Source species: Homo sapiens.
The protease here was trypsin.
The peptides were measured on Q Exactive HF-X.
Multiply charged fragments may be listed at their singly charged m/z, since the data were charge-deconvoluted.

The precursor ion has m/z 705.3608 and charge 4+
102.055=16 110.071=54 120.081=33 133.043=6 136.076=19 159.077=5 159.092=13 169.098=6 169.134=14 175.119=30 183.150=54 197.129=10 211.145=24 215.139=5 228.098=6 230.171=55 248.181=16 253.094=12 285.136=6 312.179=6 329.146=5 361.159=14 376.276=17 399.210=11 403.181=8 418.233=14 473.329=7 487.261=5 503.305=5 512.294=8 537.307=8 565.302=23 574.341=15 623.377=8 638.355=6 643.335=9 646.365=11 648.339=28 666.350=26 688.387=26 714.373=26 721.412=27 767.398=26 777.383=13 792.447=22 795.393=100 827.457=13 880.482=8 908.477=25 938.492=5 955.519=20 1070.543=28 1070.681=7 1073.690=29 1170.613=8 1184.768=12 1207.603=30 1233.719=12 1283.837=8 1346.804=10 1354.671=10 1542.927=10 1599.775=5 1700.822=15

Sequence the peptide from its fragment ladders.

The precursor has m/z 705.3608 and charge 4+, which gives a neutral mass of 2817.414 Da.

y ladder, starting at 19.018 for water plus a proton, read from the C-terminus:
y1 175.119: +156.101 = R
y2 312.179: +137.060 = H
y3 399.210: +87.031 = S
y4 512.294: +113.084 = L/I
y5 643.335: +131.041 = M
y6 714.373: +71.038 = A
y7 827.457: +113.084 = L/I
y8 955.519: +128.062 = Q
y9 1070.543: +115.024 = D
y10 1207.603: +137.060 = H
y11 1354.671: +147.068 = F
y ion 1599.775: +245.104 = a gap (residues unknown)
y ion 1700.822: +101.047 = T
The whole peptide (MH+) lies 1117.60 above the last y ion, matching a gap (residues unknown)

Reading the b ions from the N-terminus, with a proton (1.007) as the start:
b2 418.233: +417.226 = a gap consistent with G + M, or S + T, after taking off the terminal +229.16
b3 565.302: +147.069 = F
b4 666.350: +101.048 = T
b5 795.393: +129.043 = E
b6 908.477: +113.084 = L/I

Given the precursor mass, the b ion at 908.477 and the y ion at 1700.822 break bonds that are 210.13 apart: a gap consistent with L/I + P

Partial sequence: [gap 417.226]FTEL[gap 210.13]T[gap 245.104]FHDQLAMLSHR. Mass does not tell L from I, so L stands for either.

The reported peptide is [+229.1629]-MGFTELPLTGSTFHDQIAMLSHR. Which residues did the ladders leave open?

Gap 417.226 -> [+229.1629]-MG (417.225)
Gap 210.13 -> PL (210.137)
Gap 245.104 -> GST (245.101)
The peptide's calculated mass is 2817.414 Da.

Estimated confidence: 0.99
Fragment assignments: [(102.055, "imm E"), (110.071, "imm H"), (120.081, "imm F"), (159.077, "TG internal"), (175.119, "y1"), (183.150, "LP-28 internal"), (197.129, "LT-18 internal"), (211.145, "LP internal"), (215.139, "LT internal"), (230.171, "tag ion"), (253.094, "HD internal"), (285.136, "FH internal"), (312.179, "y2"), (399.210, "y3"), (418.233, "b2"), (512.294, "y4"), (537.307, "a3"), (565.302, "b3"), (638.355, "a4"), (643.335, "y5"), (648.339, "b4-18"), (666.350, "b4"), (714.373, "y6"), (767.398, "a5"), (777.383, "b5-18"), (795.393, "b5"), (827.457, "y7"), (880.482, "a6"), (908.477, "b6"), (938.492, "y8-17"), (955.519, "y8"), (1070.543, "y9"), (1207.603, "y10"), (1354.671, "y11"), (1599.775, "y14"), (1700.822, "y15")]